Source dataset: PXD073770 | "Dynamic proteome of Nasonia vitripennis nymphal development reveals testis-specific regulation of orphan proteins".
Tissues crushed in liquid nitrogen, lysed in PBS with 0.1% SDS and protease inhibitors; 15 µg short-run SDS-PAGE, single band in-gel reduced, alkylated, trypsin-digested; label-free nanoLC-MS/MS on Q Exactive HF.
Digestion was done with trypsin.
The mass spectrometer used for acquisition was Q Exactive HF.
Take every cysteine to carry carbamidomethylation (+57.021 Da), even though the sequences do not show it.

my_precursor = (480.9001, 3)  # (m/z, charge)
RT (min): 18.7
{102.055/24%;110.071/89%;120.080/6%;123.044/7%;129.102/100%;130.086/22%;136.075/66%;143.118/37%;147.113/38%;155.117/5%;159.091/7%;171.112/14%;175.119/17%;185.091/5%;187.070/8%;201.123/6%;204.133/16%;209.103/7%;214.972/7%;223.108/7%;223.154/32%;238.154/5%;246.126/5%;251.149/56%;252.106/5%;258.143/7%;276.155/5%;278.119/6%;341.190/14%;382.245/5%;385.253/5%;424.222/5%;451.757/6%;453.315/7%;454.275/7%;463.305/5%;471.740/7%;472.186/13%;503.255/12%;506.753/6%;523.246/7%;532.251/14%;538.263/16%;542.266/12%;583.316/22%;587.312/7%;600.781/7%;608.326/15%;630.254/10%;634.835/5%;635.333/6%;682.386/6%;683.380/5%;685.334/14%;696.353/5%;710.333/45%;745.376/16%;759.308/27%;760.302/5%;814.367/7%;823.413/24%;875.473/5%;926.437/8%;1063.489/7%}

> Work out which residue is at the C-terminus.
It is lysine (K).

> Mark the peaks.
147.113 → y1
204.133 → y2
341.190 → y3
454.275 → y4
583.316 → y5
682.386 → y6
252.106 → b2
472.186 → b4
630.254 → b6
759.308 → b7
129.102 → y1-H2O
130.086 → y1-NH3
278.119 → b5-H2O++
102.055 → E immonium
110.071 → H immonium
136.075 → Y immonium

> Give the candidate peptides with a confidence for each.
HNGYTGEVELHGK
Confidence: 99%

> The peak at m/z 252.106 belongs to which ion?
At m/z 252.106: b2, corresponding to the first 2 residues (HN), charge 1+.